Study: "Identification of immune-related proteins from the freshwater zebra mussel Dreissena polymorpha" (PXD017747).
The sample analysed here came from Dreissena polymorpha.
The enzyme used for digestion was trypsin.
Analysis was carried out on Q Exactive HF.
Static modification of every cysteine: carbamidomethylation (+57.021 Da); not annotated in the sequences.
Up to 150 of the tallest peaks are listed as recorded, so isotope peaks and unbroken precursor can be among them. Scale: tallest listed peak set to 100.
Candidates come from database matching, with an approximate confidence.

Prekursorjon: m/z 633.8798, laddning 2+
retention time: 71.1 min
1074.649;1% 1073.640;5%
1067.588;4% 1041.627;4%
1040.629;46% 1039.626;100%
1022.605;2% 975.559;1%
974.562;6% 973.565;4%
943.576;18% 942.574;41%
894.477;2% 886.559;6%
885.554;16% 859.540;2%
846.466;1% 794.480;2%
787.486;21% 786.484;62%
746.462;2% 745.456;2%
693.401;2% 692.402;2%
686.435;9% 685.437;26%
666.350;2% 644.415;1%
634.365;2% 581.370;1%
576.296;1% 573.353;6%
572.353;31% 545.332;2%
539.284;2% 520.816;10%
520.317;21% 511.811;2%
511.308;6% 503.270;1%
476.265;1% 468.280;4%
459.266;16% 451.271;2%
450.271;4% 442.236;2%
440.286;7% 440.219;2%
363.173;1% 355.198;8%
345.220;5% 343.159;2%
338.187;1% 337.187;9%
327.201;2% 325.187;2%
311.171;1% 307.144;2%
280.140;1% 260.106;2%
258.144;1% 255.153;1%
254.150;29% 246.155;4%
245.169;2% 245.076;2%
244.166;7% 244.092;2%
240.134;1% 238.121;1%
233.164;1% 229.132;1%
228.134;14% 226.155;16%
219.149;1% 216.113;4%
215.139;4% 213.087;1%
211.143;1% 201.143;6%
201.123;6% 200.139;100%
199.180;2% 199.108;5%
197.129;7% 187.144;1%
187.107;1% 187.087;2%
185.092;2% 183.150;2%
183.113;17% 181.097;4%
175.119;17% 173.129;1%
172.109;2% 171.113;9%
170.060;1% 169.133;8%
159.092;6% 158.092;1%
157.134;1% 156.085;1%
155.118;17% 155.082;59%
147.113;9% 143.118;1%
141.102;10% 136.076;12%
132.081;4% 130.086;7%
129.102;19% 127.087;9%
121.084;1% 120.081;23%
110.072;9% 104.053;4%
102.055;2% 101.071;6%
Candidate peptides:
1. NIPGVTLLNVAR (secure)
Mods: none | Elemental formula: C56H99N17O16 | Calculated monoisotopic mass: 1265.7456 Da | Precursor mass error: -0.4 ppm | Explained intensity: 74% | Bond coverage: 10 of 11 | Measured neutral mass: 1265.745 Da
Peaks accounted for: 175.119 y1+, 246.155 y2+, 345.220 y3+, 459.266 y4+, 572.353 y5+, 685.437 y6+, 786.484 y7+, 885.554 y8+, 942.574 y9+, 1039.626 y10+, 520.317 y10++, 228.134 b2+, 325.187 b3+, 158.092 y1-NH3+, 229.132 y2-NH3+, 1022.605 y10-NH3+, 511.308 y10-H2O++, 200.139 a2+, 127.087 int PG-CO, 143.118 int VA-CO, 155.082 int PG, 171.113 int VA, 173.129 int VT-CO, 183.113 int VT-H2O, 183.150 int IP-CO, 187.144 int TL-CO, 197.129 int TL-H2O, 201.123 int VT, 211.143 int IP, 215.139 int TL, 240.134 int GVT-H2O, 254.150 int PGV, 258.144 int GVT, 327.201 int LNV, 355.198 int PGVT, 440.286 int LLNV, 468.280 int PGVTL, 581.370 int PGVTLL, 156.085 int PG M+1, 201.143 a2+ M+1, 255.153 int PGV M+1, 511.811 y10-H2O++ M+1, 520.816 y10++ M+1, 573.353 y5+ M+1, 686.435 y6+ M+1, 787.486 y7+ M+1, 886.559 y8+ M+1, 943.576 y9+ M+1, 1040.629 y10+ M+1, 1041.627 y10+ M+2